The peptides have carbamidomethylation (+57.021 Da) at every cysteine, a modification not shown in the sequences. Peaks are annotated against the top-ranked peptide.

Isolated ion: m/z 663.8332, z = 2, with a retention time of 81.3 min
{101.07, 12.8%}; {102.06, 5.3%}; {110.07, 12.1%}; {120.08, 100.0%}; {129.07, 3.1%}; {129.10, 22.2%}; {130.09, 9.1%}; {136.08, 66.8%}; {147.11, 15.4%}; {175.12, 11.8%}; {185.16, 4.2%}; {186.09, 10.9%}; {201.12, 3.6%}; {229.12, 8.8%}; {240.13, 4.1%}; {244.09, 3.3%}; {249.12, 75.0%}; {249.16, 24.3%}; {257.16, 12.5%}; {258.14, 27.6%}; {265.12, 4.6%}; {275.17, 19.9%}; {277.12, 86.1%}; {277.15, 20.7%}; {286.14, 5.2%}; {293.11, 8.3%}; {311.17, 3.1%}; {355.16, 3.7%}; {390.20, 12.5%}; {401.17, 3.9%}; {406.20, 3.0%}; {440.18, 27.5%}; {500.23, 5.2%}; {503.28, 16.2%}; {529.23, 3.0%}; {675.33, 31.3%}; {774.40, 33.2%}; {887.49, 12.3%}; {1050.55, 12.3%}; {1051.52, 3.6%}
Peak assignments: 147.11 [y1], 275.17 [y2], 390.20 [y3], 503.28 [y4], 675.33 [y6], 774.40 [y7], 887.49 [y8], 1050.55 [y9], 277.12 [b2], 440.18 [b3], 129.10 [y1-H2O], 130.09 [y1-NH3], 257.16 [y2-H2O], 258.14 [y2-NH3], 249.12 [a2], 201.12 [int DL-CO], 229.12 [int DL], 244.09 [int DQ], 249.16 [int YL-CO], 265.12 [int EY-CO], 277.15 [int YL], 286.14 [int GDL], 293.11 [int EY], 401.17 [int GDLD], 406.20 [int EYL], 101.07 [Q immonium], 102.06 [E immonium], 120.08 [F immonium], 136.08 [Y immonium]
Proposed sequence: FEYLVGDLDQK
Confidence: 0.99
Modifications: none | Monoisotopic mass: 1325.6503 Da | Bonds covered: 8 of 10 | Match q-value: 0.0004 | Residues whose order the peaks leave open: F1-E2, G6-D7

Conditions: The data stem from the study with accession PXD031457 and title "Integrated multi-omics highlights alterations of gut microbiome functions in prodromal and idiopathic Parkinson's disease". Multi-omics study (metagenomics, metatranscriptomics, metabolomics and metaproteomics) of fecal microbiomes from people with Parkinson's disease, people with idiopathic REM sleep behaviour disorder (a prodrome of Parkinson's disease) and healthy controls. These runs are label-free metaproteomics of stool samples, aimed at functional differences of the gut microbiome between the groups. Recorded for this sample: organism: human gut metagenome; material: feces. Proteins were subjected to digestion with trypsin. The mass spectrometer was Q Exactive HF.